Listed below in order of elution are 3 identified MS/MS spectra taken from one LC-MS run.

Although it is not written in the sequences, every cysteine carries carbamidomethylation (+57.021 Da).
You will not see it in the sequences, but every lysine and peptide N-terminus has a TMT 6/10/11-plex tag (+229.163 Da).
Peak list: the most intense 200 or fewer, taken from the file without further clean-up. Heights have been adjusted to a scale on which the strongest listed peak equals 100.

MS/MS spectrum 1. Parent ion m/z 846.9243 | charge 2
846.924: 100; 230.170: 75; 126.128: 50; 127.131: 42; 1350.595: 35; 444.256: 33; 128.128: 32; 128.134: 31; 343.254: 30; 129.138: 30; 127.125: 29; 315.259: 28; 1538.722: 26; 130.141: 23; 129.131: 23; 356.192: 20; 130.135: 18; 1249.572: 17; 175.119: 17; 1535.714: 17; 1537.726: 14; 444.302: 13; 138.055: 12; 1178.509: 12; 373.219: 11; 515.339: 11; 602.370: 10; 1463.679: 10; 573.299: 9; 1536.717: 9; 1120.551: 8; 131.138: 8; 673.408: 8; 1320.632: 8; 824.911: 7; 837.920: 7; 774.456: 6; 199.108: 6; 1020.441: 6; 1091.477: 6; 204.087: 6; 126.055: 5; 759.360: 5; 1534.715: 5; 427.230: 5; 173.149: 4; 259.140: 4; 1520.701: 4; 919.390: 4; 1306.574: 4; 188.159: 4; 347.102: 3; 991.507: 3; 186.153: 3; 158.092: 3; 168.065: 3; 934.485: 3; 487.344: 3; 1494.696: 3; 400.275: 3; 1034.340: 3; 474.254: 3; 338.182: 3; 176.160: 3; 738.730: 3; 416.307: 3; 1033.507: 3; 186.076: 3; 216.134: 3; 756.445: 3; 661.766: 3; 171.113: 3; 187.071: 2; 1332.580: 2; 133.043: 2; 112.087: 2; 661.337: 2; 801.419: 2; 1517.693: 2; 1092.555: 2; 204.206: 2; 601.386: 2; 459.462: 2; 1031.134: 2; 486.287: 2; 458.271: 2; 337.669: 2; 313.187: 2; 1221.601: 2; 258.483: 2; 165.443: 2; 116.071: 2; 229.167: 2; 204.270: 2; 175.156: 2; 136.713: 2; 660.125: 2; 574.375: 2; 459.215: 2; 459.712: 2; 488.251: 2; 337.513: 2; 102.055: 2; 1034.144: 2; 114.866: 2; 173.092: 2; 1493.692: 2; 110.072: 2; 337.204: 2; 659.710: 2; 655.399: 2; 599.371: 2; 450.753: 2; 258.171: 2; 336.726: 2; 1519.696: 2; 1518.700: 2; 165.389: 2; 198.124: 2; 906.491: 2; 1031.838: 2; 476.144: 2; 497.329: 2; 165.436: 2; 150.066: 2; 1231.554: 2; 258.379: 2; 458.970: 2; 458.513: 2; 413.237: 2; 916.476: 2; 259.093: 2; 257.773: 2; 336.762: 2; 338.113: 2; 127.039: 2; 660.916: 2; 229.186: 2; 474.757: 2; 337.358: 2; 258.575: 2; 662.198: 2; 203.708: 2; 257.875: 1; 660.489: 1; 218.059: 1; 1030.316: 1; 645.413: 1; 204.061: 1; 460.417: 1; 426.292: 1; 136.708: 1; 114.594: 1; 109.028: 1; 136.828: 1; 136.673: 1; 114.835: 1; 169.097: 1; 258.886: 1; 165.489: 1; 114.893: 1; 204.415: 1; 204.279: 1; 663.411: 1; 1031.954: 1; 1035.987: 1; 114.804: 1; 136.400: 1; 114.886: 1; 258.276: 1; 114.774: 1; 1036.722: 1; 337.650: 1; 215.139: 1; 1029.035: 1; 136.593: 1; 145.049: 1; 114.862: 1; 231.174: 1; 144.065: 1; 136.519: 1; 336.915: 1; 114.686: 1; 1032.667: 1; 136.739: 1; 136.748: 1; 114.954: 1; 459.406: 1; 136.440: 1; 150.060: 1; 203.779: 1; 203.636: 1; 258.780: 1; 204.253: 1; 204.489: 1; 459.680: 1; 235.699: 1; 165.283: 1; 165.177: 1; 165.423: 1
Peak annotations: 175.119 -> y1 +R, 373.219 -> y3 +PT, 444.256 -> y4 +A, 573.299 -> y5 +E, 759.360 -> y7 +GE, 919.390 -> y8 +C, 1020.441 -> y9 +T, 1091.477 -> y10 +A, 1178.509 -> y11 +S, 1350.595 -> y13 +TA, 343.254 -> b1 +I, 444.302 -> b2 +T, 515.339 -> b3 +A, 602.370 -> b4 +S, 673.408 -> b5 +A, 774.456 -> b6 +T, 934.485 -> b7 +C, 991.507 -> b8 +G, 1120.551 -> b9 +E, 1320.632 -> b11 +EA, 158.092 -> y1-NH3, 259.140 -> y2-NH3, 356.192 -> y3-NH3, 427.230 -> y4-NH3, 1332.580 -> y13-H2O, 426.292 -> b2-H2O, 497.329 -> b3-H2O, 655.399 -> b5-H2O, 756.445 -> b6-H2O, 916.476 -> b7-H2O, 315.259 -> a1, 416.307 -> a2, 487.344 -> a3, 574.375 -> a4, 645.413 -> a5, 906.491 -> a7, 1092.555 -> a9, 837.920 -> prec-H2O(2+), 846.924 -> prec(2+), 169.097 -> int(AP), 171.113 -> int(PT-CO), 173.092 -> int(TA), 187.071 -> int(GE), 199.108 -> int(PT), 218.059 -> int(CG), 259.093 -> int(EE), 347.102 -> int(CGE), 476.144 -> int(CGEE), 102.055 -> E immonium, 112.087 -> R-NH3 immonium, 133.043 -> C(cam) immonium, 230.170 -> tag ion, 126.128 -> reporter ion, 127.125 -> reporter ion, 127.131 -> reporter ion, 128.128 -> reporter ion, 128.134 -> reporter ion, 129.131 -> reporter ion, 129.138 -> reporter ion, 130.135 -> reporter ion, 130.141 -> reporter ion, 131.138 -> reporter ion, 231.174 -> tag ion isotope
Proposed peptides:
1. ITASATCGEEAPTR (99%)
Precursor mass error: -0.6 ppm; Protein match: Laminin subunit alpha-5 (Lama5, Q61001); Species: Mus musculus

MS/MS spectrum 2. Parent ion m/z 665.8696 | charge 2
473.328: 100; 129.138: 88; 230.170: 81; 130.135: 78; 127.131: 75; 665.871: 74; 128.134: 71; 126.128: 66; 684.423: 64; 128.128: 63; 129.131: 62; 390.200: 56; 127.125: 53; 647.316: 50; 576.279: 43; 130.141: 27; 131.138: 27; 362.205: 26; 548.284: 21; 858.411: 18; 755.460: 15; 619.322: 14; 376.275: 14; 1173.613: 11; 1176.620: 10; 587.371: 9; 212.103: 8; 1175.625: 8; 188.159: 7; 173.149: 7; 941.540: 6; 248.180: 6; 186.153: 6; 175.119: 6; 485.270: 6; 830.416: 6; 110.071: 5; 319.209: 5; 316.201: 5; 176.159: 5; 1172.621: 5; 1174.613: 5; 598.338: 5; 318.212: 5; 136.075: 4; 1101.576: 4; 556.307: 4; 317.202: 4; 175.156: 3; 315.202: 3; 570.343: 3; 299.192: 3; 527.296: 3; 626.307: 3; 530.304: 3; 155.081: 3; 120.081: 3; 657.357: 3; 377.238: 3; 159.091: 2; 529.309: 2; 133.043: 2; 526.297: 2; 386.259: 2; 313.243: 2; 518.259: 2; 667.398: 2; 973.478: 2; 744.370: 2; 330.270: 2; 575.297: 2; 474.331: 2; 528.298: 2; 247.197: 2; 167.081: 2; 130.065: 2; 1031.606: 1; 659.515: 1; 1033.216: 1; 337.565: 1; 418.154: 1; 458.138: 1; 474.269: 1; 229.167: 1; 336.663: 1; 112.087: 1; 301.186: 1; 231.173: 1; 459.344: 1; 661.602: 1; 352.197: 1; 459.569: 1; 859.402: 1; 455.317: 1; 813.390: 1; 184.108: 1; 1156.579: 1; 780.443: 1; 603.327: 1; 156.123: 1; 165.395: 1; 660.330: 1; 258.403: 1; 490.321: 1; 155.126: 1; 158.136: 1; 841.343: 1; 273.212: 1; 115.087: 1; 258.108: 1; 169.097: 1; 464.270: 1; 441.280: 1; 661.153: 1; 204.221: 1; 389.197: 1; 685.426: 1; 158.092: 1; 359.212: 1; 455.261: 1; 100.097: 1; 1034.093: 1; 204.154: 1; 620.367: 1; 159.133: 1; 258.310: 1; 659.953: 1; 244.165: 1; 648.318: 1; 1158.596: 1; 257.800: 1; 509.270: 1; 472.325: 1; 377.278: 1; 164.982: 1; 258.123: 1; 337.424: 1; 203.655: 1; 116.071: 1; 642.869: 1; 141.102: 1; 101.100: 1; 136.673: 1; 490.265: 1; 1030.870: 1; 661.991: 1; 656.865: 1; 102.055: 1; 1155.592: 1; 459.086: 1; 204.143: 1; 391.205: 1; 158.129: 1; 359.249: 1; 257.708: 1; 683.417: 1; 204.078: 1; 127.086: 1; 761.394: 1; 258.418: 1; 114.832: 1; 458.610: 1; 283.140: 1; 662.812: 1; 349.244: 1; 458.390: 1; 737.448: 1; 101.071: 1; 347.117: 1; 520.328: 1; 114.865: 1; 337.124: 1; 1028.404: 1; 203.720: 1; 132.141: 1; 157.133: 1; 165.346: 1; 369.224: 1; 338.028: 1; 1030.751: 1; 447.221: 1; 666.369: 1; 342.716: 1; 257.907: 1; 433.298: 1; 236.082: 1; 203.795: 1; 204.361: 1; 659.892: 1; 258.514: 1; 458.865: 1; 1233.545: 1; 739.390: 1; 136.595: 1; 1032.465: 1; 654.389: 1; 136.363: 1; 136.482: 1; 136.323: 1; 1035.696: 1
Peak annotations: 376.275 -> y1 +K, 473.328 -> y2 +P, 587.371 -> y3 +N, 684.423 -> y4 +P, 342.716 -> y4(2+), 755.460 -> y5 +A, 941.540 -> y6 +W, 390.200 -> b1 +C, 576.279 -> b2 +W, 647.316 -> b3 +A, 744.370 -> b4 +P, 858.411 -> b5 +N, 359.249 -> y1-NH3, 455.317 -> y2-H2O, 570.343 -> y3-NH3, 362.205 -> a1, 548.284 -> a2, 619.322 -> a3, 830.416 -> a5, 656.865 -> prec-H2O(2+), 657.357 -> prec-NH3(2+), 665.871 -> prec(2+), 141.102 -> int(AP-CO), 169.097 -> int(AP), 184.108 -> int(PN-CO), 212.103 -> int(PN), 258.123 -> int(WA), 283.140 -> int(APN), 133.043 -> C(cam) immonium, 159.091 -> W immonium, 230.170 -> tag ion, 126.128 -> reporter ion, 127.125 -> reporter ion, 127.131 -> reporter ion, 128.128 -> reporter ion, 128.134 -> reporter ion, 129.131 -> reporter ion, 129.138 -> reporter ion, 130.135 -> reporter ion, 130.141 -> reporter ion, 131.138 -> reporter ion, 132.141 -> reporter ion isotope, 231.173 -> tag ion isotope, 377.278 -> y1 isotope, 391.205 -> b1 isotope, 474.331 -> y2 isotope, 648.318 -> b3 isotope, 666.369 -> prec(2+) isotope, 685.426 -> y4 isotope
Proposed peptides:
1. CWAPNPK (99%)
Precursor mass error: -1.7 ppm; Protein match: Inactive tyrosine-protein kinase 7 (Ptk7, Q8BKG3); Species: Mus musculus

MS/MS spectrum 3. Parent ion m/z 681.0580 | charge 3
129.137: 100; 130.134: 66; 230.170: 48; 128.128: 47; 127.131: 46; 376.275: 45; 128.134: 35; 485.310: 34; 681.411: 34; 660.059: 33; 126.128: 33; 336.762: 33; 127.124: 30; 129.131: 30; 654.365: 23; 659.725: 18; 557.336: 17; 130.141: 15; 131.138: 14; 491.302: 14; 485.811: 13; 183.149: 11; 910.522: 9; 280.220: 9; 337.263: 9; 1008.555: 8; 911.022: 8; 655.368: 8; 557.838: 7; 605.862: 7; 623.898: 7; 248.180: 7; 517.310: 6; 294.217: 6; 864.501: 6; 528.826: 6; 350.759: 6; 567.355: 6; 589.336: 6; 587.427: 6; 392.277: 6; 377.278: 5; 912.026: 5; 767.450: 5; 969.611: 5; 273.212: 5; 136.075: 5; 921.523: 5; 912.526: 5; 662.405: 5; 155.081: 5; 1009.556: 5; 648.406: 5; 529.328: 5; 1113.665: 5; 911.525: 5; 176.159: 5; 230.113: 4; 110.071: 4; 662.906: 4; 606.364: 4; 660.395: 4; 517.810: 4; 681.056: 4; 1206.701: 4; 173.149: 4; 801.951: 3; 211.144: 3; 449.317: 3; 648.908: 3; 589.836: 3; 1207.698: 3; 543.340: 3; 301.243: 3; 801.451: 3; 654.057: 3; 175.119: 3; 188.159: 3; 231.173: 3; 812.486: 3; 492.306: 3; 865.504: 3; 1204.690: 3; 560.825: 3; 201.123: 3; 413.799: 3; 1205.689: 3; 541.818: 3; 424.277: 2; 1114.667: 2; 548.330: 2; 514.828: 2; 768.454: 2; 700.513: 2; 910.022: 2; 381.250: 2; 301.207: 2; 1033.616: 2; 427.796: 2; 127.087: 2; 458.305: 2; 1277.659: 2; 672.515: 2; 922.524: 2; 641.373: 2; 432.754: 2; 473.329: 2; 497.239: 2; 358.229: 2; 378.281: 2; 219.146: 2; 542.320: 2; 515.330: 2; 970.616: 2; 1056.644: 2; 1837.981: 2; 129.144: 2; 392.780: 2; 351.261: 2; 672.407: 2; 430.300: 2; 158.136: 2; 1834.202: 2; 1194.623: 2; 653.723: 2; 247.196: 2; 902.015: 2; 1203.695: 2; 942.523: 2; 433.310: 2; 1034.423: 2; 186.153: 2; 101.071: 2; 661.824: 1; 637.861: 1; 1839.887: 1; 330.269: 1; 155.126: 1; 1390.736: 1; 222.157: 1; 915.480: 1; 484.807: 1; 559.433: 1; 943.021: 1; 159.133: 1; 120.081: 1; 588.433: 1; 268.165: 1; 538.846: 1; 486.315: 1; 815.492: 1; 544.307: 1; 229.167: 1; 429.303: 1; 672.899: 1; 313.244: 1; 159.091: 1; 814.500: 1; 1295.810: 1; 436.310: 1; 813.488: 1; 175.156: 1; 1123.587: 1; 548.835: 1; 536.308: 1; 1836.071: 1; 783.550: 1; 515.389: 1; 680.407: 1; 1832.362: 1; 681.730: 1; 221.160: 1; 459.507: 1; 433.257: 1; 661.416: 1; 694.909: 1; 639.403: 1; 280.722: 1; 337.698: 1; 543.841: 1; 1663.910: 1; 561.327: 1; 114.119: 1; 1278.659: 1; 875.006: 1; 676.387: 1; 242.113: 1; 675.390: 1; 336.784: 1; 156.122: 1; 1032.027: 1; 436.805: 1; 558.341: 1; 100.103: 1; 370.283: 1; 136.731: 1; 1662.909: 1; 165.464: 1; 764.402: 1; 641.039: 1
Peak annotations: 376.275 -> y1 +K, 491.302 -> y2 +D, 654.365 -> y3 +Y, 767.450 -> y4 +I, 864.501 -> y5 +P, 432.754 -> y5(2+), 921.523 -> y6 +G, 1008.555 -> y7 +S, 1123.587 -> y8 +D, 1194.623 -> y9 +A, 587.427 -> b1 +K, 294.217 -> b1(2+), 700.513 -> b2 +I, 350.759 -> b2(2+), 424.277 -> b3(2+) +M[Oxidation], 1033.616 -> b5 +AD, 517.310 -> b5(2+), 560.825 -> b6(2+) +S, 589.336 -> b7(2+) +G, 637.861 -> b8(2+) +P, 1277.659 -> y10-CH4SO, 1390.736 -> y11-CH4SO, 783.550 -> b3-CH4SO, 969.611 -> b5-CH4SO, 1056.644 -> b6-CH4SO, 1113.665 -> b7-CH4SO, 559.433 -> a1, 672.515 -> a2, 659.725 -> prec-CH4SO(3+), 681.056 -> prec(3+), 242.113 -> int(SGP), 268.165 -> int(GPI), 136.075 -> Y immonium, 230.170 -> tag ion, 126.128 -> reporter ion, 127.124 -> reporter ion, 127.131 -> reporter ion, 128.128 -> reporter ion, 128.134 -> reporter ion, 129.131 -> reporter ion, 129.137 -> reporter ion, 129.144 -> reporter ion, 130.134 -> reporter ion, 130.141 -> reporter ion, 131.138 -> reporter ion, 231.173 -> tag ion isotope, 351.261 -> b2(2+) isotope, 377.278 -> y1 isotope, 378.281 -> y1 2nd isotope, 433.257 -> y5(2+) isotope, 492.306 -> y2 isotope, 517.810 -> b5(2+) isotope, 561.327 -> b6(2+) isotope, 588.433 -> b1 isotope, 589.836 -> b7(2+) isotope, 655.368 -> y3 isotope, 660.059 -> prec-CH4SO(3+) isotope, 660.395 -> prec-CH4SO(3+) 2nd isotope, 768.454 -> y4 isotope, 865.504 -> y5 isotope, 922.524 -> y6 isotope, 970.616 -> b5-CH4SO isotope, 1009.556 -> y7 isotope, 1114.667 -> b7-CH4SO isotope, 1278.659 -> y10-CH4SO isotope
Proposed peptides:
1. KIM[Oxidation]ADSGPIYDK (99%)
Precursor mass error: -0.6 ppm; Protein match: Thrombospondin-1 (Thbs1, P35441); Species: Mus musculus

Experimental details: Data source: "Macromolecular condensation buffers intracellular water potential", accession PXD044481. Organism: Mus musculus. Recorded for this sample: material: primary lung fibroblasts; tmt channels: control, hypoosmotic, hyperosmotic, low temperature, high temperature (duplicates) mixed in one run. The proteins underwent trypsin digestion. Instrument = Q Exactive; fragmentation = HCD.